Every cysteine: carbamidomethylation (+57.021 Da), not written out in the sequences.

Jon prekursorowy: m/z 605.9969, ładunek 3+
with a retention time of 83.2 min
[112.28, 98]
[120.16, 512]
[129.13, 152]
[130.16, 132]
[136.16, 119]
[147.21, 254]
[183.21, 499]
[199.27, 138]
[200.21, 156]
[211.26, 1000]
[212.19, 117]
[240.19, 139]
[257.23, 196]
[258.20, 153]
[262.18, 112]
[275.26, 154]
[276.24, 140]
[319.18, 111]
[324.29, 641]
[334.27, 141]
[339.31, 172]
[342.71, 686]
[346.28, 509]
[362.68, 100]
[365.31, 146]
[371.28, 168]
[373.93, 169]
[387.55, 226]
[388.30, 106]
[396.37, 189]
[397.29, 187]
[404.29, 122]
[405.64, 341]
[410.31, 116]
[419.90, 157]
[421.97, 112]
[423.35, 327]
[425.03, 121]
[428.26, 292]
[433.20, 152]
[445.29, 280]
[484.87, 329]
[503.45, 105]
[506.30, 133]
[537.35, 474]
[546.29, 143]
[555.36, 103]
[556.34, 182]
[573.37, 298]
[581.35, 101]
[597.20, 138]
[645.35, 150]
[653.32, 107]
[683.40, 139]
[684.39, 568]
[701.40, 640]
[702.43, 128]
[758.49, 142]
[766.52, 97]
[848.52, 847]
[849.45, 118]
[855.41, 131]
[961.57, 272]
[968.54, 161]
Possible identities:
1. [Delta:H(2)C(2)]-IAIVNM[Oxidation]GNLFQQVAQK (very likely, 85%)
Mods: an acetaldehyde adduct on the N-terminus and oxidation on M6 | Share of listed intensity explained: 61% | Cleavages seen: 13 of 15 | Order not shown by the fragments: I1-A2, G7-N8
Assignments:
mz,ion
120.16,imm(F)
129.13,y1-H2O
147.21,y1
183.21,a2
211.26,b2
257.23,y2-H2O
275.26,y2
324.29,b3
346.28,y3
423.35,b4
428.26,b8^2+ or y4-NH3
445.29,y4
484.87,b9^2+
537.35,b5
555.36,y5-H2O
556.34,y5-NH3
573.37,y5
683.40,y6-H2O
684.39,b6
701.40,y6
702.43,y6 isotope
848.52,y7
849.45,y7 isotope
855.41,b8
961.57,y8
968.54,b9

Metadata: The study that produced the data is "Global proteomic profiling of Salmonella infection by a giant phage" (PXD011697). Derived from Salmonella phage SPN3US. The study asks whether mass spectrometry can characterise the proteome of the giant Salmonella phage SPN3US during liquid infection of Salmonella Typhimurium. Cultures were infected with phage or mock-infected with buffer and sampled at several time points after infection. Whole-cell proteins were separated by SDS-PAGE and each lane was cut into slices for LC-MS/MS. Experimental condition: material: cells; medium: M9CA medium with glucose. The proteins were cleaved with trypsin. The measurements were made on Orbitrap Fusion Lumos. Low-resolution MS/MS; allow 0.5 m/z on fragment masses.